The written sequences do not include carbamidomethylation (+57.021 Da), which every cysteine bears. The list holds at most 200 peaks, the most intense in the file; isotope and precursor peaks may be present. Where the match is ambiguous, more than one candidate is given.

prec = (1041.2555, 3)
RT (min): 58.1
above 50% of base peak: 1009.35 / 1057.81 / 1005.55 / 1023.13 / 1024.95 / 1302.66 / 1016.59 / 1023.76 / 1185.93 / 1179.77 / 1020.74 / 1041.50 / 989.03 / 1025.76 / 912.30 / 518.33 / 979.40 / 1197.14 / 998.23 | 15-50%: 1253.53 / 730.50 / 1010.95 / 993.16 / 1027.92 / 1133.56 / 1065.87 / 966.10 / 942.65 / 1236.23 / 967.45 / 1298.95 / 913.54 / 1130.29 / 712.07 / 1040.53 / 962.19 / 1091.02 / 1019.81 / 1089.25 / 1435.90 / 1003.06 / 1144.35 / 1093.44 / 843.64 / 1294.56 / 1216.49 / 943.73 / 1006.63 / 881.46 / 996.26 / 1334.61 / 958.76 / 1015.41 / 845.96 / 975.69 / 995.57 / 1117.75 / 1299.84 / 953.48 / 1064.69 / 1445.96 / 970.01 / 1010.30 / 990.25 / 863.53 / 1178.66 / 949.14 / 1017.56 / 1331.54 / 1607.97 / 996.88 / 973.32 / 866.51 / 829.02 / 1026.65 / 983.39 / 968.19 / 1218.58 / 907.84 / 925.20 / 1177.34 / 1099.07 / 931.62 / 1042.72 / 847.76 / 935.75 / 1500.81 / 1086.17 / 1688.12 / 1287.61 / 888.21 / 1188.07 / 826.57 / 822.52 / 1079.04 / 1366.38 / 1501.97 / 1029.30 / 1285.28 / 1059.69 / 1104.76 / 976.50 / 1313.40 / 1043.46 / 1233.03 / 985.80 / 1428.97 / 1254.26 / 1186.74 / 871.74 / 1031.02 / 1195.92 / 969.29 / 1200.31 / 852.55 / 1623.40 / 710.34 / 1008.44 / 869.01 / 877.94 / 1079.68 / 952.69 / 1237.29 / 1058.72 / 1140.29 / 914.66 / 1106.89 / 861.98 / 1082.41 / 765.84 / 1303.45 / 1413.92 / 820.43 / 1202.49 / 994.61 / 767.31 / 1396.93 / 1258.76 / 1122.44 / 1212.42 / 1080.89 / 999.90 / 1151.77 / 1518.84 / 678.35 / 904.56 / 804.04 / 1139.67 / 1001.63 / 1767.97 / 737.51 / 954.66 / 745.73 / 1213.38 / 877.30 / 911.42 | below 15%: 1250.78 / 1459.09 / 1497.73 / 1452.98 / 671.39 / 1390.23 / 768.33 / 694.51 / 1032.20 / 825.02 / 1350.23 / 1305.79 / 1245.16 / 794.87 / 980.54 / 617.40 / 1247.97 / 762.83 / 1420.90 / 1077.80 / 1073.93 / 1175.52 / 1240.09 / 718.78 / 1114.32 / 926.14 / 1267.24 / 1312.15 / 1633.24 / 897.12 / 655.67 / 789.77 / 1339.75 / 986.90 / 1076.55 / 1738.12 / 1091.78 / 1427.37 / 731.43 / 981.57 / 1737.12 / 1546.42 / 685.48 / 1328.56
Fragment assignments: 518.33: y5+; 617.40: y6+ +V; 730.50: y7+ +L; 843.64: y8+ +I; 942.65: y9+ +V; 1057.81: y10+ +D; 1185.93: y11+ +Q; 1298.95: y12+ +I; 1413.92: y13+ +D; 1500.81: y14+ +S; 1086.17: y21++; 1079.68: b10+; 1435.90: b14+; 1091.02: b21++; 1140.29: b22++ +V; 1197.14: b23++ +I; 1253.53: b24++ +L; 1331.54: b26++ +VG; 1396.93: y27++ or y13-NH3+; 731.43: y7+ M+1; 1058.72: y10+ M+1; 1186.74: y11+ M+1; 1299.84: y12+ M+1; 1501.97: y14+ M+1
Rank 1: SIEPLKVALKDAGLSVSDIQDVILVGGQTR
Probability: 90%
Modified residues: none
Elemental formula: C137H237N37O45
Error: +1.7 ppm
Bond coverage: 14 of 29
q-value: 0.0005
Measured neutral mass: 3120.745 Da
Stretches of unproven order: S1-L9, D11-L14, S15-V16, G27-R30

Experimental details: The proteins were cleaved with trypsin. Acquisition details: instrument LTQ Orbitrap Elite, fragmentation CID. MS2 resolution: low (0.5 m/z tolerance).